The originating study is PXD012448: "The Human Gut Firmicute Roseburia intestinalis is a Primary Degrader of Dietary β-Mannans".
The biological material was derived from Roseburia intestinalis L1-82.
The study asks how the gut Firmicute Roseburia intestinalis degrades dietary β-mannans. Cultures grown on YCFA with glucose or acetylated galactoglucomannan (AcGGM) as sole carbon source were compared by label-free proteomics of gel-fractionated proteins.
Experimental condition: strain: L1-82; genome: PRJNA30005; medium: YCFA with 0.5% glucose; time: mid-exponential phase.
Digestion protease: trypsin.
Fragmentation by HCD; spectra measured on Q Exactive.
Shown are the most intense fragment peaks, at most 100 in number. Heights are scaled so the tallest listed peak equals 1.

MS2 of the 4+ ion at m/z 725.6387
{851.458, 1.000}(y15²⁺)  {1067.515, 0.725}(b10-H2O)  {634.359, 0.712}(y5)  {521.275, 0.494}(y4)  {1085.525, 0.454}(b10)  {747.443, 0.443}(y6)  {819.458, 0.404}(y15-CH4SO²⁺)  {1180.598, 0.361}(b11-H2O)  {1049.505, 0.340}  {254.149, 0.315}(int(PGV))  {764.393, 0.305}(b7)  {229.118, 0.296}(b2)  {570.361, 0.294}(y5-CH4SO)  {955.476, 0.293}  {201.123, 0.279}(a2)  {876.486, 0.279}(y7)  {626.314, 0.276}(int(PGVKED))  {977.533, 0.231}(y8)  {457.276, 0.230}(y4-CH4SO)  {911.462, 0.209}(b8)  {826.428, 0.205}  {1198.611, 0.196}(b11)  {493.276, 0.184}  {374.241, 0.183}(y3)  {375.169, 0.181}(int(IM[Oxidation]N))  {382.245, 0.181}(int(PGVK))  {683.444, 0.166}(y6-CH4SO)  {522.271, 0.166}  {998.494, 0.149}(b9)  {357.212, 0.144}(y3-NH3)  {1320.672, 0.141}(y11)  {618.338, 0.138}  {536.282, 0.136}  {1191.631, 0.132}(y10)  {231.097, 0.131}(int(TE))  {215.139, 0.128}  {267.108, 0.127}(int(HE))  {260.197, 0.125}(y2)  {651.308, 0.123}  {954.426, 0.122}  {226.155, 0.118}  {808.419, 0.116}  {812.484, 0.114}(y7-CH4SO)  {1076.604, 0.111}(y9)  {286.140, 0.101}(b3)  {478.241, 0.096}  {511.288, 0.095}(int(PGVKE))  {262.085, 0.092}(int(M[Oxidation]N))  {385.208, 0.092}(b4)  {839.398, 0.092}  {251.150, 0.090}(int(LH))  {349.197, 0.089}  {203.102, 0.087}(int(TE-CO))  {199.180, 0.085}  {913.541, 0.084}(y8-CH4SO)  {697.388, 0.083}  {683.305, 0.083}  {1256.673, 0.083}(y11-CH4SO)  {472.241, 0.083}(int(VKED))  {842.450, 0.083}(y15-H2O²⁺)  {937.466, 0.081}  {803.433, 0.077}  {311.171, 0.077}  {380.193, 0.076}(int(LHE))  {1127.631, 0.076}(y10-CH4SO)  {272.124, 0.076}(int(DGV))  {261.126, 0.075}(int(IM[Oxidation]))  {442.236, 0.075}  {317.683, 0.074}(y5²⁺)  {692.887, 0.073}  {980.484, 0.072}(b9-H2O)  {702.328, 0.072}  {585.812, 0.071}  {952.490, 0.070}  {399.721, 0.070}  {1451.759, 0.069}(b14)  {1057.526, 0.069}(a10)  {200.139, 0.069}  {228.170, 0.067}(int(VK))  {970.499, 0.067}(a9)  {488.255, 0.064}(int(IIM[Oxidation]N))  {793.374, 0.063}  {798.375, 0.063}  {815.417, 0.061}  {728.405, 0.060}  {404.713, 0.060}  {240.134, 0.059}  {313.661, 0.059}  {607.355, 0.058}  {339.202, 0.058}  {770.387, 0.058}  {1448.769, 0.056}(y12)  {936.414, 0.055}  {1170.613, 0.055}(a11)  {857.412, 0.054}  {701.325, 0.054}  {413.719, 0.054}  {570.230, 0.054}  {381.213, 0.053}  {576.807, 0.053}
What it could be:
#1 IDGVLHEFSSIPGVKEDVTEIIM[Oxidation]NIK [secure]
Modifications: oxidation on M23 | Mass error: +7.2 ppm | Share of listed intensity explained: 72% | Bonds covered: 19 of 25 | Organism: Roseburia intestinalis | Measured neutral mass: 2898.526 Da